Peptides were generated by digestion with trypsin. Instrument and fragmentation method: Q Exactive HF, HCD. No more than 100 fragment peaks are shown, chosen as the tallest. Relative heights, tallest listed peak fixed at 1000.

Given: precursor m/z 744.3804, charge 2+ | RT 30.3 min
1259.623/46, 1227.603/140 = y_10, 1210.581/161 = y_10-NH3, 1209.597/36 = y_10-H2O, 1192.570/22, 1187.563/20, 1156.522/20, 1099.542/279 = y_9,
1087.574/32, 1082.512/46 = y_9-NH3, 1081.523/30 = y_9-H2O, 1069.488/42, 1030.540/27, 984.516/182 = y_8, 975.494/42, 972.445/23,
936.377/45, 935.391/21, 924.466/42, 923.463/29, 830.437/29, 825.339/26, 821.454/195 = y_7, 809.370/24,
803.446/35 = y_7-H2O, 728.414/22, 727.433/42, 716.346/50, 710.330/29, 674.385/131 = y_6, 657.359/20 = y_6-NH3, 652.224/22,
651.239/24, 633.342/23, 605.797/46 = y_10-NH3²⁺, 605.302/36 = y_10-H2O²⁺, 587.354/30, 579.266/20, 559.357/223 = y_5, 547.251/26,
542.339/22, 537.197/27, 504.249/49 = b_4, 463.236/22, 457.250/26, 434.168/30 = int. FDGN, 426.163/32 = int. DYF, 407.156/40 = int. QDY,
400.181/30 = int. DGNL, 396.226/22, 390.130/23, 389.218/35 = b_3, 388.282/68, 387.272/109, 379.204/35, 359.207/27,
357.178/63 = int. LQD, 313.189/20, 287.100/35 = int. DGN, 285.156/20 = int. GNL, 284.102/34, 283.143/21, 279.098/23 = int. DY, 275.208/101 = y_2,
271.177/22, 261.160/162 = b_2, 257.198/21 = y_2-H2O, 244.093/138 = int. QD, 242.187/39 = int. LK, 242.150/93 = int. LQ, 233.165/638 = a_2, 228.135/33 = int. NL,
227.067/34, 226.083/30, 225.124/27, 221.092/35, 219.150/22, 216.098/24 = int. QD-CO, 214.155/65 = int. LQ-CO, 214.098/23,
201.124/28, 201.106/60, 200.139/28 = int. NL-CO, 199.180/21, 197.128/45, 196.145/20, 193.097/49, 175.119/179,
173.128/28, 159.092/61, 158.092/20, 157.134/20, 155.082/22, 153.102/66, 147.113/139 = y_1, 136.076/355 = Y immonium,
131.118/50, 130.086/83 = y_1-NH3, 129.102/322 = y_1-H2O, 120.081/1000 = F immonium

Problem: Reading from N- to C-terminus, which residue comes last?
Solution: It is lysine (K).

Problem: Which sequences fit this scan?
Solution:
* FLQDYFDGNLKK: firm

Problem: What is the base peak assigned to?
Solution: m/z: 120.081 | Ion: F immonium | Description: the immonium ion of phenylalanine